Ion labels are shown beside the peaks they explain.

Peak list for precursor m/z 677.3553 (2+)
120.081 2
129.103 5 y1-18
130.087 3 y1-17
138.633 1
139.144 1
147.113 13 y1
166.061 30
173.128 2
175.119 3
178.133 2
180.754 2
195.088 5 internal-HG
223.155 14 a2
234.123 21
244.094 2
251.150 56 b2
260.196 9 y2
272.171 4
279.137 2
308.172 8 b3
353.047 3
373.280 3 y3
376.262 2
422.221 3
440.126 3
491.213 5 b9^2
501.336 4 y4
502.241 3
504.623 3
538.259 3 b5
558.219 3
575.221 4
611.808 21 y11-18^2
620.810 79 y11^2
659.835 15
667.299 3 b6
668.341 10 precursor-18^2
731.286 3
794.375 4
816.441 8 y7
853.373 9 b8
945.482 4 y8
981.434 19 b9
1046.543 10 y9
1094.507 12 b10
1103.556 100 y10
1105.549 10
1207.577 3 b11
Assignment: IHGTEEGQ(+0.98)QILK - 0.98
PTMs: deamidation on Q8
Formula: C58H96N16O21
Monoisotopic mass: 1352.6936 Da
Precursor mass error: +1.8 ppm
Matched intensity: 76%
Protein's organism: Homo sapiens
Measured neutral mass: 1352.696 Da

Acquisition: The sample derives from Homo sapiens. Experimental condition: run type: fraction series; strain: HEK293; material: cells; fraction: 12. Enzymatic digestion was performed using trypsin. Precursors were fragmented using HCD.